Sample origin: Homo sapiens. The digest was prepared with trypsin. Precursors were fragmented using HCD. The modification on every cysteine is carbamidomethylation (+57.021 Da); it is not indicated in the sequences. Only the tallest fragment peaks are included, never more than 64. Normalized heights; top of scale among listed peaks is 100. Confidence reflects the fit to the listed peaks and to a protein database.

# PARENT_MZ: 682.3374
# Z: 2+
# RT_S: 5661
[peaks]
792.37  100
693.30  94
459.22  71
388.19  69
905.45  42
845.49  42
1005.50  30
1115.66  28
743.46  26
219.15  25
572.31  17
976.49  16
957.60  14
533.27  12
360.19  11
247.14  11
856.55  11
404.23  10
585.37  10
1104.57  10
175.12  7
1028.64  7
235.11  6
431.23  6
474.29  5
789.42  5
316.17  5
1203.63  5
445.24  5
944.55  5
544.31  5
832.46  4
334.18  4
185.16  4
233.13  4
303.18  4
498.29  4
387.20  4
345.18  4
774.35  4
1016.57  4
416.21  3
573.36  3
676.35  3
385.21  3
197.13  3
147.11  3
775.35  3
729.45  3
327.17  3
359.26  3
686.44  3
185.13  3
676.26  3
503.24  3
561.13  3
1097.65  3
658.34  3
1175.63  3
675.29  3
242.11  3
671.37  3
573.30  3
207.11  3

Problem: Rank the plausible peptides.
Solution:
1. [-17.0265]-QLYALVCETQR, 99%

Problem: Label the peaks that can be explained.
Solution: 175.12 y1+, 185.13 internal AL, 197.13 a2+, 207.11 b2-H2O+, 235.11 internal YA, 303.18 y2+, 360.19 a3+, 388.19 b3+, 404.23 y3+, 431.23 a4+, 459.22 b4+, 533.27 y4+, 544.31 a5+, 572.31 b5+, 671.37 b6+, 675.29 y5-H2O+, 676.26 y5-NH3+, 693.30 y5+, 774.35 y6-H2O+, 775.35 y6-NH3+, 792.37 y6+, 905.45 y7+, 976.49 y8+

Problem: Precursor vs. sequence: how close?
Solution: Referenced to the computed m/z of 682.3374, the error is 0.0 ppm.

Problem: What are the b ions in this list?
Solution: b3, b4, b5 and b6.

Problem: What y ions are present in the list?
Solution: y1, y2, y3, y4, y5, y6, y7 and y8.

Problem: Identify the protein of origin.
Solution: 28S rRNA (cytosine-C(5))-methyltransferase (NSUN5, Q96P11), residues 35 to 45.